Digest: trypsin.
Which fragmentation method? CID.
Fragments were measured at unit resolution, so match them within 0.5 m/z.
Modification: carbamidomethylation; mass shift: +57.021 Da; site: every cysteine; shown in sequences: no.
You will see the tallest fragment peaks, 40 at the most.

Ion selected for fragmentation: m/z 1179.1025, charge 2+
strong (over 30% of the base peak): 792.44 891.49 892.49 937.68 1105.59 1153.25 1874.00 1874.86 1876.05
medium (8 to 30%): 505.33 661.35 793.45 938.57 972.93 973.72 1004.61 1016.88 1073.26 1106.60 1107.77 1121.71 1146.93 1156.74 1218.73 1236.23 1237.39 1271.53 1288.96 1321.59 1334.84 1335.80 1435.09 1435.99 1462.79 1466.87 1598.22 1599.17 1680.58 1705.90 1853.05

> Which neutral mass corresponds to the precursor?
The calculation (m/z − 1.00728) × 2 returns 2356.190 Da.

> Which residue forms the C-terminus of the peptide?
Lysine, i.e. K.

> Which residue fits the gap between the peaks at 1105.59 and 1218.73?
Gap of 113.14 observed, consistent with residue mass 113.08 for leucine or isoleucine (L/I).

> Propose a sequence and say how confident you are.
VIISAPANEEDITIVMGVNEDK (secure)

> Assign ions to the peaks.
y4+ 505.33; y6+ 661.35; y7+ 792.44; y8+ 891.49; y9+ 1004.61; y10+ 1105.59; y11+ 1218.73; y13+ 1462.79; y15+ 1705.90; y17+ 1874.00; y17++ 937.68; y18++ 972.93; y19++ 1016.88; y20++ 1073.26; b14+ 1466.87; b18+ 1853.05; b11-H2O+ 1121.71; y7+ isotope 793.45; y8+ isotope 892.49; y10+ isotope 1106.60; y17+ isotope 1874.86